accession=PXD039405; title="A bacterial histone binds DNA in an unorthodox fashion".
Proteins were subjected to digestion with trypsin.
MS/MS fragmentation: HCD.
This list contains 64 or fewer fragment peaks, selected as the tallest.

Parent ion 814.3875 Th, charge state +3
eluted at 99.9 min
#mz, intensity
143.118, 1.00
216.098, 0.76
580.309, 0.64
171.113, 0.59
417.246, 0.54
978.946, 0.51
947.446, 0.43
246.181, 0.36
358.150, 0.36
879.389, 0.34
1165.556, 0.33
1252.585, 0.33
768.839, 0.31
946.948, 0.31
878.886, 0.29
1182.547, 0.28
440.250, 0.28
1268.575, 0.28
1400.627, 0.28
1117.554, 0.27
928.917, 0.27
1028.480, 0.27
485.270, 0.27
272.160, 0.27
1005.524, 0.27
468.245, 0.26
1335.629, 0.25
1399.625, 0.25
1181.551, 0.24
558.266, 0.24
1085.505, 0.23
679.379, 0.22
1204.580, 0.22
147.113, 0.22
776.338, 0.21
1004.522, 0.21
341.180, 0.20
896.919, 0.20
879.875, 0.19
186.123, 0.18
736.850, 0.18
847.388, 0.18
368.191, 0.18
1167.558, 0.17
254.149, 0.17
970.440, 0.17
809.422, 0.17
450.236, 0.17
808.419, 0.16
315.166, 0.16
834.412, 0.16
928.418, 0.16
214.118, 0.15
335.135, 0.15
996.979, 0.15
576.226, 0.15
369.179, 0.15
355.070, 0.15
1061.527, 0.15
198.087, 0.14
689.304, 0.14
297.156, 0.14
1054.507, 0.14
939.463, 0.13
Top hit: GLTNVTVGYHM[Oxidation]SPEMEVYGNVK
How sure: 0.95
Mods: oxidation on M11
Molecular formula: C106H165N27O35S2
Precursor mass error: +0.2 ppm
Organism: Bdellovibrio bacteriovorus
Precursor neutral mass: 2440.141 Da
Peak labels:
- a2, 143.118
- y1, 147.113
- b2, 171.113
- int. NV-CO, 186.123
- int. TN-H2O, 198.087
- int. NV, 214.118
- int. TN, 216.098
- y2, 246.181
- b3-H2O, 254.149
- b3, 272.160
- int. TNV-H2O, 297.156
- int. TNV, 315.166
- int. YGN, 335.135
- int. GYH, 358.150
- b4-H2O, 368.191
- b4-NH3, 369.179
- y4, 417.246
- b5-NH3, 468.245
- b5, 485.270
- y5, 580.309
- y6, 679.379
- y13-CH4SO²⁺, 736.850
- y13²⁺, 768.839
- y7, 808.419
- y15²⁺, 878.886
- y15²⁺ iso1, 879.389
- y16²⁺, 928.418
- y16²⁺ iso1, 928.917
- y8, 939.463
- y17-CH4SO²⁺, 946.948
- y17-CH4SO²⁺ iso1, 947.446
- y17-NH3²⁺, 970.440
- y17²⁺, 978.946
- y18²⁺, 1028.480
- y19²⁺, 1085.505
- y10, 1165.556
- y11, 1252.585
- y12-CH4SO, 1335.629
- y12, 1399.625
- y12 iso1, 1400.627